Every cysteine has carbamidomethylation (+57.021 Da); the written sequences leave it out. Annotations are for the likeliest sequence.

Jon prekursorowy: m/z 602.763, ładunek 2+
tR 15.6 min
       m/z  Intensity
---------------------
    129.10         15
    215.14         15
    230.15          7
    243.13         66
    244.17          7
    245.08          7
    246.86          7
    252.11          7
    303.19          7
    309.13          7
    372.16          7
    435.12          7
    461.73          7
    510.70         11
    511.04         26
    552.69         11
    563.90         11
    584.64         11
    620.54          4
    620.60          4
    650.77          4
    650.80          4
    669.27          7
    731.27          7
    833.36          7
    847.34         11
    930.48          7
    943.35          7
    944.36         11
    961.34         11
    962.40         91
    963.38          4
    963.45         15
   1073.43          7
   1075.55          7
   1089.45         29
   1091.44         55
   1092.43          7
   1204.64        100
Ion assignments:
- y2 +KP, 244.17
- y7, 833.36
- y8 +E, 962.40
- y9 +E, 1091.44
- b2 +IE, 243.13
- b6, 731.27
- b9 +ETK, 1089.45
- y9-H2O, 1073.43
- b8-H2O, 943.35
- a2, 215.14
- int(ED), 245.08
Proposed peptides:
1. IEEDDEETKP, probability 99%
Mods: none; Molecular formula: C49H77N11O24; Theoretical neutral mass: 1203.5143 Da; Share of listed intensity explained: 47%; Bond coverage: 6 of 9; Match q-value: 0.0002; Neutral mass: 1203.511 Da

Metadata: Origin (species): Actinidia chinensis. Recorded for this sample: material: extracellular vesicles from pollen; treatment: germinated pollen; medium: germination medium (10% sucrose, boric acid, calcium nitrate). Cleavage enzyme: trypsin. Spectra were acquired on TripleTOF 6600.